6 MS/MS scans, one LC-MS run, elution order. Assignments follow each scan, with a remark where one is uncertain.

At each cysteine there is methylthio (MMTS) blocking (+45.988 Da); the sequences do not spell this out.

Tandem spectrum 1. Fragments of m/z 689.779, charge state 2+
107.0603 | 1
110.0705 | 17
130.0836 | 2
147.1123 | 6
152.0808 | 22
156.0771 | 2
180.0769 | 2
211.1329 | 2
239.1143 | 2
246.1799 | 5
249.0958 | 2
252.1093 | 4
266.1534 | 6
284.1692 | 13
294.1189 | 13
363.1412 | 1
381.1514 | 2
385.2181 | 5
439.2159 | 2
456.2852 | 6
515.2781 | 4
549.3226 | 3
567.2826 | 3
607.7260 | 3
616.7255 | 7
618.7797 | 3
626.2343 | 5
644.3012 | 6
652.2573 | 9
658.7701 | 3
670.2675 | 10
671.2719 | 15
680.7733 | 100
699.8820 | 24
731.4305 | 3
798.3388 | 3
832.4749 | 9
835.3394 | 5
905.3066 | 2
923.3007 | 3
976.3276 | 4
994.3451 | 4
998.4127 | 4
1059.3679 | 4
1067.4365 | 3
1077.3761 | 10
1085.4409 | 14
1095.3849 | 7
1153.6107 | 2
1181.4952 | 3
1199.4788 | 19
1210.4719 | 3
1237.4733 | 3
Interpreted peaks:
147.11 y1 +K
284.17 y2 +H
385.22 y3 +T
835.34 y7
998.41 y8 +Y
1085.44 y9 +S
1199.48 y10 +N
180.08 b1 +(+42.01)-H
294.12 b2 +N
381.15 b3 +S
923.30 b7
994.35 b8 +A
1095.38 b9 +T
616.73 b10^2 +H
567.28 y5-H2O
1067.44 y9-H2O
363.14 b3-H2O
976.33 b8-H2O
1077.38 b9-H2O
607.73 b10-H2O^2
152.08 a1
680.77 precursor-H2O^2
239.11 internal TH
110.07 immonium H
Candidates:
1. (+42.01)-HNSYTCEATHK	75%
2. another sequence or form	25%
Observed mass: 1377.543 Da

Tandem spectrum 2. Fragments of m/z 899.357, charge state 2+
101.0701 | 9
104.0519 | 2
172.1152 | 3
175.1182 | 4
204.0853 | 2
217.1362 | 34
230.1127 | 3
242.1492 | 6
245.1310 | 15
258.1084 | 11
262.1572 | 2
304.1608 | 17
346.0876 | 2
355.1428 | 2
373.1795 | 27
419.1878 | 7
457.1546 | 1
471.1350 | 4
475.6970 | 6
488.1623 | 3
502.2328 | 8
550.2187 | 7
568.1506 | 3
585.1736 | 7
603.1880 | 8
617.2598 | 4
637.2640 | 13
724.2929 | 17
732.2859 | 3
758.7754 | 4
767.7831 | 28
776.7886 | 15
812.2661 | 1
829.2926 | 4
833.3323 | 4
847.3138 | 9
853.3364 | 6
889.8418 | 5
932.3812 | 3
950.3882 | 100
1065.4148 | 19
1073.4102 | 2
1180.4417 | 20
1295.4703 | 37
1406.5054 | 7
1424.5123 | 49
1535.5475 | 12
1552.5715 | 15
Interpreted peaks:
175.12 y1 +R
304.16 y2 +E
419.19 y3 +D
637.26 y5 +SM
724.29 y6 +S
853.34 y7 +E
950.39 y8 +P
475.70 y8^2
1065.41 y9 +D
1180.44 y10 +D
1295.47 y11 +D
1424.51 y12 +E
1552.57 y13 +Q
776.79 y13^2
833.33 y14^2 +L
245.13 b2 +ML
502.23 b4 +QE
617.26 b5 +D
732.29 b6 +D
847.31 b7 +D
1073.41 b9 +PE
932.38 y8-H2O
1406.51 y12-H2O
1535.55 y13-NH3
767.78 y13-H2O^2
217.14 a2
889.84 precursor-H2O^2
230.11 internal QE-CO
242.15 internal LQ
258.11 internal QE
346.09 internal DDD
457.15 internal DDPE
488.16 internal QEDD
101.07 immonium Q
104.05 immonium M
Candidates:
1. MLQEDDDPESSMDER with an M+1 precursor	99%
Formula: C69H109N19O33S2
Observed mass: 1796.699 Da (M+1 peak)

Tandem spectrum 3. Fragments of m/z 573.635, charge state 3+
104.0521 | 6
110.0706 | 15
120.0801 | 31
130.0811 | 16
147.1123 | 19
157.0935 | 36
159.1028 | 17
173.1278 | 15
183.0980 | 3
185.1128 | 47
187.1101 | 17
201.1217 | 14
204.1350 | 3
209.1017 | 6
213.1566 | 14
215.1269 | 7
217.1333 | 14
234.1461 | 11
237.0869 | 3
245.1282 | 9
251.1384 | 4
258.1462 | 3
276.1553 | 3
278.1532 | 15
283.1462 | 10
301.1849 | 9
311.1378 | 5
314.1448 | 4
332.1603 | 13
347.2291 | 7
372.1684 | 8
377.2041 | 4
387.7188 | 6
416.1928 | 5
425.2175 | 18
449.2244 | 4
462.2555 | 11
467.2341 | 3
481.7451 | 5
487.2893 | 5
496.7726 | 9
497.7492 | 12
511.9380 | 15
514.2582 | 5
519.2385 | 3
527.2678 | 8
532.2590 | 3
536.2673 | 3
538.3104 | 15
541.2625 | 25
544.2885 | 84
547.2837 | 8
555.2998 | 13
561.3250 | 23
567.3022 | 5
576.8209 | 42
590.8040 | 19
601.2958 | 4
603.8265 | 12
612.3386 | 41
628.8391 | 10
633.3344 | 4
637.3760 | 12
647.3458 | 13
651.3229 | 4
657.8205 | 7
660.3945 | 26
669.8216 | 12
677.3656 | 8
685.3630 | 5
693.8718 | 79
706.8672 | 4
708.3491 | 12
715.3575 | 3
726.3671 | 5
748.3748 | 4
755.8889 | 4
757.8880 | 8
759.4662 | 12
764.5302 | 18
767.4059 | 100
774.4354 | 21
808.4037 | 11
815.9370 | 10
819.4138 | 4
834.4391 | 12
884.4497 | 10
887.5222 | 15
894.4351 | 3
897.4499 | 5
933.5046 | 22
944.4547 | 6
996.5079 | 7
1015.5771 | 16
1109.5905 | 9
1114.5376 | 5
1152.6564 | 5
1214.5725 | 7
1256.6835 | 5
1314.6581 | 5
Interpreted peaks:
147.11 y1 +K
278.15 y2 +M
425.22 y3 +F
538.31 y4 +L
637.38 y5 +V
774.44 y6 +H
387.72 y6^2
887.52 y7 +L
1015.58 y8 +Q
1152.66 y9 +H
576.82 y9^2
612.34 y10^2 +A
693.87 y11^2 +Y
767.41 y12^2 +F
511.94 y12^3
815.94 y13^2 +P
544.29 y13^3
332.16 b3 +SPF
416.19 b7^2
944.45 b8 +L
541.26 b9^2 +H
590.80 b10^2 +V
647.35 b11^2 +L
603.83 y10-NH3^2
685.36 y11-NH3^2
314.14 b3-H2O
532.26 b9-H2O^2
567.30 precursor-H2O^3
209.10 internal AH
217.13 internal PF-CO
245.13 internal PF
283.15 internal FY-CO
311.14 internal FY
372.17 internal YAH
519.24 internal FYAH
104.05 immonium M
110.07 immonium H
120.08 immonium F
Candidates:
1. SPFYAHQLHVLFMK with an M+1 precursor	99%
Formula: C83H120N20O18S
Observed mass: 1717.883 Da (M+1 peak)

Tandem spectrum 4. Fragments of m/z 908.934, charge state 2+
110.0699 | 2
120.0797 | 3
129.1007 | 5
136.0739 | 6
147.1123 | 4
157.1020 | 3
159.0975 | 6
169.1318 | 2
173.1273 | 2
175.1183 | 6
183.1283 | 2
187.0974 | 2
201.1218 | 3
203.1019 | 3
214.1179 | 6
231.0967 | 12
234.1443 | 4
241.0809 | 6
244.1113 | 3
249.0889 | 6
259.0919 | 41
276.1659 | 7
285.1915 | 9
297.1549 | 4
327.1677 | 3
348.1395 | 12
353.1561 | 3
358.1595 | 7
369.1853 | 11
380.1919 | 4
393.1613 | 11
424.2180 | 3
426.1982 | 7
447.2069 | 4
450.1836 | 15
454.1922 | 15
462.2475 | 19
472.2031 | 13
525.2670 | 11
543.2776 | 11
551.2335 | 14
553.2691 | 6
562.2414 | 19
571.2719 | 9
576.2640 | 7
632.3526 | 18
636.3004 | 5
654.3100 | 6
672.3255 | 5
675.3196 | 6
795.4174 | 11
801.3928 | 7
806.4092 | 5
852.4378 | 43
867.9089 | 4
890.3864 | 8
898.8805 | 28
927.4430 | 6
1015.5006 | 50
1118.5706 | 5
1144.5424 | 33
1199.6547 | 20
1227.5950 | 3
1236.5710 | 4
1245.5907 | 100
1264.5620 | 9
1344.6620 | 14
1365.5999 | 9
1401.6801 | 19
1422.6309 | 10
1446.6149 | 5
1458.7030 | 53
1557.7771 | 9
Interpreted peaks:
175.12 y1 +R
276.17 y2 +T
462.25 y3 +W
632.35 y5 +GL
795.42 y6 +Y
852.44 y7 +G
1015.50 y8 +Y
1144.54 y9 +E
1245.59 y10 +T
1344.66 y11 +V
1401.68 y12 +G
1458.70 y13 +G
1557.78 y14 +V
259.09 b2 +EE
358.16 b3 +V
472.20 b5 +GG
571.27 b6 +V
672.33 b7 +T
1227.60 y10-H2O
241.08 b2-H2O
454.19 b5-H2O
553.27 b6-H2O
654.31 b7-H2O
231.10 a2
543.28 a6
173.13 internal VT-CO
201.12 internal VT
214.12 internal VGG
136.07 immonium Y
Candidates:
1. EEVGGVTEYGYGLWTR with an M+1 precursor	99%
Formula: C82H118N20O27
Observed mass: 1815.853 Da (M+1 peak)

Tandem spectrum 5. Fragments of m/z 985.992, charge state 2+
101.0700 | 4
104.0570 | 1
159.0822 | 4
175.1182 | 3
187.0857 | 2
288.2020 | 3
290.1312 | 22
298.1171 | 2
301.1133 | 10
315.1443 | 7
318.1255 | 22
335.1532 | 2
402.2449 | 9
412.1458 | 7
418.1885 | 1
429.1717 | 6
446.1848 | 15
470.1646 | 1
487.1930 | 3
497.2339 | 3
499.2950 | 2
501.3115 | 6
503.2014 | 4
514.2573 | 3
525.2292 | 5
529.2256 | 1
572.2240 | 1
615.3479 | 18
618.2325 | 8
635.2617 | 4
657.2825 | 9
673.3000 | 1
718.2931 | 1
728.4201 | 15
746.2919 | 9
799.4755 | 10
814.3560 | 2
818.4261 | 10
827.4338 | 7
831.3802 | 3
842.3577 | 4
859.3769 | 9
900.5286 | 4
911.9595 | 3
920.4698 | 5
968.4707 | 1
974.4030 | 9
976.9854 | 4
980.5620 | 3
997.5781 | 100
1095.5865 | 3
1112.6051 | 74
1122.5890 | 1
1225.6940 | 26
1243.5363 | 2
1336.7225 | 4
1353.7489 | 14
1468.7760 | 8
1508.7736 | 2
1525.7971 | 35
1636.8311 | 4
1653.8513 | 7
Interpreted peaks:
175.12 y1 +R
288.20 y2 +L
402.24 y3 +N
501.31 y4 +V
799.48 y7 +ALN
900.53 y8 +T
997.58 y9 +P
499.30 y9^2
1112.61 y10 +D
1225.69 y11 +I
1353.75 y12 +Q
1468.78 y13 +D
1525.80 y14 +G
1653.85 y15 +Q
827.43 y15^2
920.47 y16^2 +W
318.13 b2 +MW
446.18 b3 +Q
503.20 b4 +G
618.23 b5 +D
746.29 b6 +Q
859.38 b7 +I
974.40 b8 +D
1243.54 b11 +PTA
980.56 y9-NH3
1095.59 y10-NH3
1336.72 y12-NH3
1508.77 y14-NH3
1636.83 y15-NH3
818.43 y15-H2O^2
911.96 y16-NH3^2
842.36 b7-NH3
290.13 a2
418.19 a3
718.29 a6
831.38 a7
976.99 precursor-H2O^2
301.11 internal QGD
315.14 internal WQ
429.17 internal QGDQ
487.19 internal WQGD
101.07 immonium Q
Candidates:
1. MWQGDQIDPTALNVNLR	99%
Formula: C85H135N25O27S
Observed mass: 1969.969 Da

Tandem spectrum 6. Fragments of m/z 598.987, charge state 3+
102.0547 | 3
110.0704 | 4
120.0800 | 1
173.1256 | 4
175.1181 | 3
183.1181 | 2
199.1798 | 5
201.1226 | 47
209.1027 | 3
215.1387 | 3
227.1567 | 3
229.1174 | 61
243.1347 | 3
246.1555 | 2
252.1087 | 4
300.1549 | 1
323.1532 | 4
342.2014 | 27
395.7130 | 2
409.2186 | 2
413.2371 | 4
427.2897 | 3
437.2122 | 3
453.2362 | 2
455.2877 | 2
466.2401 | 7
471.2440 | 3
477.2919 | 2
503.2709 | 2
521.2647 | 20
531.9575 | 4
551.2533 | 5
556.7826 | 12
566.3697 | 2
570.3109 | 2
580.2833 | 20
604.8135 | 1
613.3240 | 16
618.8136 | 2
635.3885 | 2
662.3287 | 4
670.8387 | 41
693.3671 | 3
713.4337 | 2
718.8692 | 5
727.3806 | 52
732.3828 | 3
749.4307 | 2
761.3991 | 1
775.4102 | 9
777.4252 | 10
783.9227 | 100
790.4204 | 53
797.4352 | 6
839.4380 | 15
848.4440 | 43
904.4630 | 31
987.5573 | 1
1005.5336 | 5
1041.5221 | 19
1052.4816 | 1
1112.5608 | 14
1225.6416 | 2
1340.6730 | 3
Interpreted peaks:
175.12 y1 +R
246.16 y2 +A
409.22 y3 +Y
466.24 y4 +G
580.28 y5 +N
693.37 y6 +L
790.42 y7 +P
395.71 y7^2
904.46 y8 +N
1041.52 y9 +H
521.26 y9^2
1112.56 y10 +A
556.78 y10^2
1225.64 y11 +I
613.32 y11^2
1340.67 y12 +D
670.84 y12^2
727.38 y13^2 +L
243.13 b2 +IE
342.20 b3 +V
455.29 b4 +L
570.31 b5 +D
1005.53 b9
503.27 b9^2
775.41 b14^2
604.81 y11-NH3^2
662.33 y12-NH3^2
718.87 y13-NH3^2
215.14 a2
427.29 a4
201.12 internal EV-CO
209.10 internal AH
229.12 internal EV
252.11 internal HN
300.15 internal DIA
413.24 internal LDIA
437.21 internal DIAH
102.05 immonium E
110.07 immonium H
Candidates:
1. IEVLDIAHNPLNGYAR	75%
2. another sequence or form	25%
Observed mass: 1793.939 Da

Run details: Protein cleavage by trypsin. The peptides were measured on LTQ Orbitrap Elite.